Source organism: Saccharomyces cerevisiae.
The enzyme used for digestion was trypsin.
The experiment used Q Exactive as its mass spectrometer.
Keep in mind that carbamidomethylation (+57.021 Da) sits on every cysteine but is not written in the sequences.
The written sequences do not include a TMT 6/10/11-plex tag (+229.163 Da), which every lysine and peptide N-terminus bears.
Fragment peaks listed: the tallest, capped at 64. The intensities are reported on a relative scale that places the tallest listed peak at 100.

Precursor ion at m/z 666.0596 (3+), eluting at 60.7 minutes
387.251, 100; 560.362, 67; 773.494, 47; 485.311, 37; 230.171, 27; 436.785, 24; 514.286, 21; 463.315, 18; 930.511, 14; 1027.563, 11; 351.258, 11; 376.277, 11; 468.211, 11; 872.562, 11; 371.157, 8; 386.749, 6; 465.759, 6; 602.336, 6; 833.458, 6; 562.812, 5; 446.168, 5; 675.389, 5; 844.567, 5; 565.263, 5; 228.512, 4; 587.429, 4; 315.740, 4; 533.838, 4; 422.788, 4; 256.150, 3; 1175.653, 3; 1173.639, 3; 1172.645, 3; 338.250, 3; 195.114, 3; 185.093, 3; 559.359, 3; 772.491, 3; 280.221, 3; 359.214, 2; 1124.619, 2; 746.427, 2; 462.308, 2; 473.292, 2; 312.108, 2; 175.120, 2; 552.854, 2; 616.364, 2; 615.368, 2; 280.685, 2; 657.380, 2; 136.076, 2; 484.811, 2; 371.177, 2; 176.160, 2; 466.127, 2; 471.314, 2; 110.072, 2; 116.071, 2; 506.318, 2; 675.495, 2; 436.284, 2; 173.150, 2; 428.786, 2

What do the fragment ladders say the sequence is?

Charge 3+ and m/z 666.0596 put the neutral mass of the precursor at 1995.157 Da.

y ladder (C-terminus first), start = water + proton (19.018):
y1 376.277: +357.259 = K(+229.16)
y3 560.362: +184.085 = a gap (could be P + S, in either order)
y4 675.389: +115.027 = D
y5 746.427: +71.038 = A
y6 833.458: +87.031 = S
y7 930.511: +97.053 = P
y8 1027.563: +97.052 = P
y9 1124.619: +97.056 = P
Gap from the last y ion to MH+: 871.55 = a stretch of undetermined residues

We read the b series from the N-terminus, starting from a proton (1.007):
b1 587.429: +586.422 = K(+229.16) with the terminal +229.16
b 773.494: +186.065 = a gap (could be W, or A + D, or E + G, in either order)
b 872.562: +99.068 = V

Sequence with mass gaps: K[186.065]VPPPSAD[184.085]K.

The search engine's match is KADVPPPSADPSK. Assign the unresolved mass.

186.065 Da is AD, whose residues add up to 186.064.
184.085 Da is PS, whose residues add up to 184.085.
Its calculated mass is 1995.161 Da, and the precursor gives 1995.157.

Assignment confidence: 99%
Fragment annotation: 185.09 internal-PS, 195.11 internal-PP, 230.17 intact tag, 280.69 y3²⁺, 371.16 internal-PSAD, 376.28 y1, 387.25 b3²⁺, 436.79 b4²⁺, 465.76 y7²⁺, 468.21 internal-PPSAD, 485.31 b5²⁺, 514.29 y8²⁺, 533.84 b6²⁺, 560.36 y3, 562.81 y9²⁺, 565.26 internal-PPPSAD, 587.43 b1, 657.38 y4-H2O, 675.39 y4, 746.43 y5, 773.49 b3, 833.46 y6, 844.57 a4, 872.56 b4, 930.51 y7, 1027.56 y8, 1124.62 y9